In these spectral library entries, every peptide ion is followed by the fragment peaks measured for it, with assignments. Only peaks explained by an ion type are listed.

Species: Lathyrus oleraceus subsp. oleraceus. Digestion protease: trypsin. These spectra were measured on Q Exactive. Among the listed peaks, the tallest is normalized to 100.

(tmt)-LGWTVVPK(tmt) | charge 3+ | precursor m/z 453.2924
159.092 : 7 "Imm-W"; 230.170 : 93 "whole tag";
237.168 : 7 "y(2)++"; 315.259 : 15 "a(1)";
343.254 : 9 "b(1)"; 376.276 : 100 "y(1)";
400.275 : 18 "b(2)"; 473.329 : 80 "y(2)";
558.363 : 10 "a(3)"; 572.398 : 12 "y(3)";
586.358 : 20 "b(3)"; 669.393 : 23 "b(4)-H2O";
687.405 : 34 "b(4)"
Match confidence: 99%

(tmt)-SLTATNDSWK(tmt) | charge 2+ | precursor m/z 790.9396
230.170 : 100 "whole tag"; 317.202 : 46 "b(1)";
376.275 : 34 "y(1)"; 402.291 : 16 "a(2)";
430.286 : 24 "b(2)"; 503.340 : 8 "a(3)";
513.324 : 5 "b(3)-H2O"; 531.334 : 27 "b(3)";
562.356 : 21 "y(2)"; 574.377 : 4 "a(4)";
584.366 : 3 "b(4)-H2O"; 602.371 : 15 "b(4)";
649.387 : 44 "y(3)"; 703.420 : 13 "b(5)";
764.415 : 4 "y(4)"; 878.458 : 10 "y(5)";
932.490 : 27 "b(7)"; 979.502 : 7 "y(6)";
1019.518 : 6 "b(8)"; 1050.545 : 7 "y(7)";
1151.600 : 8 "y(8)"; 1580.876 : 35 "precursor"
Match confidence: 99%

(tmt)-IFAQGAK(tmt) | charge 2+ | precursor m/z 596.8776
120.081 : 4 "Imm-F"; 230.170 : 100 "whole tag";
257.125 : 1 "internal AQG"; 315.259 : 30 "a(1)";
343.254 : 32 "b(1)"; 376.275 : 16 "y(1)";
447.312 : 9 "y(2)"; 462.329 : 4 "a(2)";
490.323 : 22 "b(2)"; 504.334 : 26 "y(3)";
533.366 : 5 "a(3)"; 561.359 : 15 "b(3)";
588.363 : 2 "precursor-NH3++"; 615.368 : 6 "y(4)-NH3";
632.392 : 10 "y(4)"; 661.424 : 4 "a(4)";
689.418 : 13 "b(4)"; 703.428 : 15 "y(5)";
746.440 : 6 "b(5)"; 850.496 : 22 "y(6)";
1192.745 : 37 "precursor"
Match confidence: 99%